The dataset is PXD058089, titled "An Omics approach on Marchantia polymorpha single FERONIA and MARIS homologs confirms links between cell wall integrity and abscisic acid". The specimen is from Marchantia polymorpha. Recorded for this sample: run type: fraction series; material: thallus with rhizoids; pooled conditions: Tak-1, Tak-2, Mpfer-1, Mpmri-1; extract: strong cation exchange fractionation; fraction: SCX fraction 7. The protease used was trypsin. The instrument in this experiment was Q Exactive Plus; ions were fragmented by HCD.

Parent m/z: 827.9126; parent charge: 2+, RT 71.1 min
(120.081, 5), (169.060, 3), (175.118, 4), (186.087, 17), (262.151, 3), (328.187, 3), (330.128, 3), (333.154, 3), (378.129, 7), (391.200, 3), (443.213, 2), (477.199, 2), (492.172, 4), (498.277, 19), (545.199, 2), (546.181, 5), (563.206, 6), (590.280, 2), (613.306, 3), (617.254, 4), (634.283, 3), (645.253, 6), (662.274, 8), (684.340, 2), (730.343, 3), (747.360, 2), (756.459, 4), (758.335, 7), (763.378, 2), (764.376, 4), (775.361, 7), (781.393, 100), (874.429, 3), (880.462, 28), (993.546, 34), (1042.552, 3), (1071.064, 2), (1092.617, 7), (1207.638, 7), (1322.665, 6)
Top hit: ANFDDVLVPADHVSR
Reliability: confident, 99%
Modified residues: none; Monoisotopic mass: 1653.8111 Da; Bond coverage: 12 of 14; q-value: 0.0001; Protein match: phenylalanine--tRNA ligase (AXG93_4102s1080, A0A176VW54); Position in protein: 160-174
Ion assignments:
(120.081, 5) (immonium F), (169.060, 3) (b2-NH3), (175.118, 4) (y1), (186.087, 17) (b2), (262.151, 3) (y2), (328.187, 3) (internal DVL), (330.128, 3) (internal DDV), (333.154, 3) (b3), (378.129, 7) (internal FDD), (391.200, 3) (y7(2+)), (443.213, 2) (internal DDVL), (477.199, 2) (internal FDDV), (492.172, 4) (internal NFDD), (498.277, 19) (y4), (545.199, 2) (b5-H2O), (546.181, 5) (b5-NH3), (563.206, 6) (b5), (590.280, 2) (unassigned), (613.306, 3) (y5), (617.254, 4) (unassigned), (634.283, 3) (a6), (645.253, 6) (b6-NH3), (662.274, 8) (b6), (684.340, 2) (y6), (730.343, 3) (unassigned), (747.360, 2) (a7), (756.459, 4) (unassigned), (758.335, 7) (b7-NH3), (763.378, 2) (y7-H2O), (764.376, 4) (unassigned), (775.361, 7) (b7), (781.393, 100) (y7), (874.429, 3) (b8), (880.462, 28) (y8), (993.546, 34) (y9), (1042.552, 3) (unassigned), (1071.064, 2) (unassigned), (1092.617, 7) (y10), (1207.638, 7) (y11), (1322.665, 6) (y12)